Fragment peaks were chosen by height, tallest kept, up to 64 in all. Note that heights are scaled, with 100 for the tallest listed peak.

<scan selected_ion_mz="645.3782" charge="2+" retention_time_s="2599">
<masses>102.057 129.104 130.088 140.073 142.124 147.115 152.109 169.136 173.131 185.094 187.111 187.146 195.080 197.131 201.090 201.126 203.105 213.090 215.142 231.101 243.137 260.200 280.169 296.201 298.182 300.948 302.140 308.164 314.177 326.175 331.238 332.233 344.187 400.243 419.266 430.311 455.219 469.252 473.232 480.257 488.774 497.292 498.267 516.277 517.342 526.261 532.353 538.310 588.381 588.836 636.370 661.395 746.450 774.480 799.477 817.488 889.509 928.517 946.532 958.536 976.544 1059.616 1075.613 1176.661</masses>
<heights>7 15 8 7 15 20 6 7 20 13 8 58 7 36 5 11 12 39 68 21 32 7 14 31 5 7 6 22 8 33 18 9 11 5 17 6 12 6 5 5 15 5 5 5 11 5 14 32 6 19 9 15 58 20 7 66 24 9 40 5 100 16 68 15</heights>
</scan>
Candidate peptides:
1. LTVSDLELSGKK | 99%
Precursor error: +14.0 ppm
Bond coverage: 10 of 11
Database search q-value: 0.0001
Order taken from the database: G10-K11
Assignments:
* 102.057 = imm(E)
* 129.104 = y1-H2O
* 130.088 = y1-NH3
* 147.115 = y1
* 173.131 = internal-TV-CO
* 187.111 = internal-VS
* 187.146 = a2
* 197.131 = b2-H2O
* 201.126 = internal-TV
* 215.142 = b2
* 243.137 = internal-LE
* 296.201 = b3-H2O
* 302.140 = internal-VSD
* 332.233 = y3
* 419.266 = y4
* 480.257 = y9-NH3(2+)
* 488.774 = y9(2+)
* 498.267 = b5-H2O
* 516.277 = b5
* 532.353 = y5
* 538.310 = y10(2+)
* 588.836 = y11(2+)
* 636.370 = prec-H2O(2+)
* 661.395 = y6
* 774.480 = y7
* 889.509 = y8
* 958.536 = y9-H2O
* 976.544 = y9
* 1075.613 = y10
* 1176.661 = y11
Probably co-isolated: ETLEATGASVALK (2+, m/z 645.36): b2 231.101, y2 260.200, y3 331.238, b3 344.187, y4 430.311, b4 473.232, y5 517.342, y6 588.381, y8 746.450, y9 817.488, y10 946.532, y11 1059.616

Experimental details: Recorded for this sample: material: bacterial cells; medium: meat simulation medium; time: exponential growth phase. Protease for the digest: trypsin. Spectra were recorded on Q Exactive HF-X using HCD fragmentation.